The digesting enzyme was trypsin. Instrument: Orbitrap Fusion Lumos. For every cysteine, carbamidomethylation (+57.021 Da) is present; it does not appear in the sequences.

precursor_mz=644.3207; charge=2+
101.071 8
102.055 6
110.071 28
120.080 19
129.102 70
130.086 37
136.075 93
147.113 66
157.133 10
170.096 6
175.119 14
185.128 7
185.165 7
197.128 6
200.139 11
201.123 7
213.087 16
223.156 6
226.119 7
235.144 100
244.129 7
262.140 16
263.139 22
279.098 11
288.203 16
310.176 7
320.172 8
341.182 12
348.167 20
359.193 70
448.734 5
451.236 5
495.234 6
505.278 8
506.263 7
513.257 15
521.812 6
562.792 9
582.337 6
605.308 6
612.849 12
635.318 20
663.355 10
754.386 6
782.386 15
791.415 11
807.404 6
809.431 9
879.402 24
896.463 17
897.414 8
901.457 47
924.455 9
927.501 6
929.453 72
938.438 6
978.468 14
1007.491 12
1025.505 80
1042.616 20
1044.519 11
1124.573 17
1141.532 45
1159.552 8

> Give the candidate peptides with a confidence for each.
{"YVTDRFFPDK": "high"}

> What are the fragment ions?
a2 (235.144), immonium Y (136.075), y8 (1025.505), b7 (929.453), y3 (359.193), y1-H2O (129.102), y1 (147.113), a7 (901.457), b9 (1141.532), y1-NH3 (130.086), b2 (263.139), b5 (635.318), immonium F (120.080), y9 (1124.573), y2 (262.140), internal-PD (213.087), y8++ (513.257), b6 (782.386), y8-H2O (1007.491), y3-H2O (341.182), y6-H2O (791.415), y6 (809.431), y9++ (562.792), y7 (924.455), y4 (506.263), internal-VT (201.123), y2-H2O (244.129), a6 (754.386)

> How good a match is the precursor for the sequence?
The calculated m/z is 644.3220, so the error is -2.1 ppm.

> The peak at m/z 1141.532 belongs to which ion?
m/z 1141.532 represents b9, namely the first 9 residues (YVTDRFFPD), charge 1+.